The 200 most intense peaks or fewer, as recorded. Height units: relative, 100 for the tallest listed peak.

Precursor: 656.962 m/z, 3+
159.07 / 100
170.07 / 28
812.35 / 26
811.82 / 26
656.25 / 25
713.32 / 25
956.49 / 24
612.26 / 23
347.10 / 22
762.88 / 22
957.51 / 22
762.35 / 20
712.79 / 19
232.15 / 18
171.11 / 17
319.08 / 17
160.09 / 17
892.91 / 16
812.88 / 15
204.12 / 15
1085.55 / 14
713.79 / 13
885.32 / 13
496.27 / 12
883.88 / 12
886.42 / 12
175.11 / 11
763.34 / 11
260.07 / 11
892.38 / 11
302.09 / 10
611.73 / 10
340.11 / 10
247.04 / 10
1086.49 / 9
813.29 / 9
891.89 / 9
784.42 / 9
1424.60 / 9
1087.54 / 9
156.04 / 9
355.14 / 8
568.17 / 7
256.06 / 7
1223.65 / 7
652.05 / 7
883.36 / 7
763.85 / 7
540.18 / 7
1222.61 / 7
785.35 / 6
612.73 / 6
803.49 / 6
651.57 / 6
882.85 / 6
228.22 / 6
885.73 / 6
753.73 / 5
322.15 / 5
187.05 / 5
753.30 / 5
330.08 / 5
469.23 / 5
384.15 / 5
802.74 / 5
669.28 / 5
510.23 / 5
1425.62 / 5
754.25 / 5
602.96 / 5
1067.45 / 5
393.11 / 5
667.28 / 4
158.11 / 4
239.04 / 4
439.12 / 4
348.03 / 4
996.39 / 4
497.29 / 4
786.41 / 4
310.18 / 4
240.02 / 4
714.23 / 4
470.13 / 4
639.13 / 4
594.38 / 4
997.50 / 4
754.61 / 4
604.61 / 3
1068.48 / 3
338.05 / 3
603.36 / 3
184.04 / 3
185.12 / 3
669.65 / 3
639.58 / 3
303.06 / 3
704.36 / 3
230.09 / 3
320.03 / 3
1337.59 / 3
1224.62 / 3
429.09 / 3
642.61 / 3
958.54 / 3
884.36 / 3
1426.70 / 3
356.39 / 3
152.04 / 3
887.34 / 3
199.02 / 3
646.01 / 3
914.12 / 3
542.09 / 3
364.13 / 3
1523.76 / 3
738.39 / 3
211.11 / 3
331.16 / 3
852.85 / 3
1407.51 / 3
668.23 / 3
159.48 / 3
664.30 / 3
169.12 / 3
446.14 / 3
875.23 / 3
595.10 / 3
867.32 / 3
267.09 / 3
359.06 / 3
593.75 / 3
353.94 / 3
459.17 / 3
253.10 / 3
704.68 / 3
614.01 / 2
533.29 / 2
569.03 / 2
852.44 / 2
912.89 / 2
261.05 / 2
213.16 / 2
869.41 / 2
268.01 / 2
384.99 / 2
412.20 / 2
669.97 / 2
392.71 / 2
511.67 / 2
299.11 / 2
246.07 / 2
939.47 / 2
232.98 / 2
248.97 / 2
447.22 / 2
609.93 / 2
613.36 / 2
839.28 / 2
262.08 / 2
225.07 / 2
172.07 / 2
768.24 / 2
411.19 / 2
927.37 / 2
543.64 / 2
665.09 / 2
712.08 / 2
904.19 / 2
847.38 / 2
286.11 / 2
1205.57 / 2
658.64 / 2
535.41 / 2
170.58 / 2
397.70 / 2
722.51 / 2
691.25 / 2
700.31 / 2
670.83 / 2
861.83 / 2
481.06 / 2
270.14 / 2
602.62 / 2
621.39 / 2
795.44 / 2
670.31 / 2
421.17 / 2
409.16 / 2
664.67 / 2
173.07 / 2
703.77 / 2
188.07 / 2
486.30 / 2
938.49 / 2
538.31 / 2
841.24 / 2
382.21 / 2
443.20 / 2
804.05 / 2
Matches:
* WC(+57.02)VVSDHEATKC(+57.02)SSFR (prob. 99%)
Mods: carbamidomethylation on C2 and carbamidomethylation on C12
Calculated mass: 1967.8618 Da
Share of listed intensity explained: 30%
Backbone bonds with an ion: 14 of 15
Protein's organism: Mus musculus
Precursor neutral mass: 1967.864 Da
Stretches of unproven order: K11-C12
Ion assignments: 159.07 = Imm-W, 175.11 = y1+, 319.08 = a2+, 322.15 = y2+, 347.10 = b2+, 409.16 = y3+, 446.14 = b3+, 496.27 = y4+, 497.29 = y4+ 13C, 612.26 = y10++, 712.79 = y12++, 762.35 = y13++, 784.42 = y6+, 812.35 = y14++, 885.32 = y7+, 892.38 = y15++, 956.49 = y8+, 1085.55 = y9+, 1086.49 = y9+ 13C, 1222.61 = y10+, 1337.59 = y11+, 1424.60 = y12+, 1425.62 = y12+ 13C, 1523.76 = y13+

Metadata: Sample from Mus musculus. Proteolysis: trypsin. Low-resolution MS/MS; allow 0.5 m/z on fragment masses.